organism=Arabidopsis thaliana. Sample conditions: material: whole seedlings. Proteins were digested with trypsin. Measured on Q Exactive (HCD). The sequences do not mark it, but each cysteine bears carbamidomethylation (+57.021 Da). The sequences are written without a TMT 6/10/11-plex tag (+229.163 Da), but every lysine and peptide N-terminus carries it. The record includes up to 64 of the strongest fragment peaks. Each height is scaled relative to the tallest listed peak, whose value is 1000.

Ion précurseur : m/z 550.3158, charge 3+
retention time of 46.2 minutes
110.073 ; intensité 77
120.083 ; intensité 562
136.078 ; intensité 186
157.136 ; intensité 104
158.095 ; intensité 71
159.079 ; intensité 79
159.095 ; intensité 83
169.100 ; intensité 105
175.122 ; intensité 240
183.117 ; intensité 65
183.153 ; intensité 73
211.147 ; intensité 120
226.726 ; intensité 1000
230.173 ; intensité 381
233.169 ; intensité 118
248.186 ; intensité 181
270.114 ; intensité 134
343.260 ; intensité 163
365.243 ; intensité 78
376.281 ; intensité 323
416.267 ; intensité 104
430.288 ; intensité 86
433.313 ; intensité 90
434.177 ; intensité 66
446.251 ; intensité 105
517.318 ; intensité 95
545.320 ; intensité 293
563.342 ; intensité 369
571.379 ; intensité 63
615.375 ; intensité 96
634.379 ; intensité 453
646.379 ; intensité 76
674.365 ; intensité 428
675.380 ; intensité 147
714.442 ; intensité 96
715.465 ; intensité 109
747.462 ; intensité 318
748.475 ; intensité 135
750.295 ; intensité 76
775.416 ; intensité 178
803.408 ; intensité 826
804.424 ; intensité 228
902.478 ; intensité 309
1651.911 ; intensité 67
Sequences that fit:
  ESVEEVLAFIQR (almost certain)
Modifications: only the fixed ones; Formula: C71[13C]4H122N17[15N]O23; Precursor mass error: +13.4 ppm; Matched intensity: 58%; Cleavages seen: 9 of 11; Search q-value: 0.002; Neutral mass: 1647.926 Da
Matched peaks:
110.073 ; intensité 77 ?
120.083 ; intensité 562 immonium F
136.078 ; intensité 186 ?
157.136 ; intensité 104 ?
158.095 ; intensité 71 y1-NH3
159.079 ; intensité 79 ?
159.095 ; intensité 83 ?
169.100 ; intensité 105 ?
175.122 ; intensité 240 y1
183.117 ; intensité 65 ?
183.153 ; intensité 73 ?
211.147 ; intensité 120 ?
226.726 ; intensité 1000 ?
230.173 ; intensité 381 cleaved tag
233.169 ; intensité 118 ?
248.186 ; intensité 181 ?
270.114 ; intensité 134 ?
343.260 ; intensité 163 ?
365.243 ; intensité 78 ?
376.281 ; intensité 323 ?
416.267 ; intensité 104 y3
430.288 ; intensité 86 ?
433.313 ; intensité 90 ?
434.177 ; intensité 66 ?
446.251 ; intensité 105 b2
517.318 ; intensité 95 ?
545.320 ; intensité 293 b3
563.342 ; intensité 369 y4
571.379 ; intensité 63 ?
615.375 ; intensité 96 ?
634.379 ; intensité 453 y5
646.379 ; intensité 76 a4
674.365 ; intensité 428 b4
675.380 ; intensité 147 b4 iso1
714.442 ; intensité 96 ?
715.465 ; intensité 109 ?
747.462 ; intensité 318 y6
748.475 ; intensité 135 y6 iso1
750.295 ; intensité 76 ?
775.416 ; intensité 178 a5
803.408 ; intensité 826 b5
804.424 ; intensité 228 b5 iso1
902.478 ; intensité 309 b6
1651.911 ; intensité 67 ?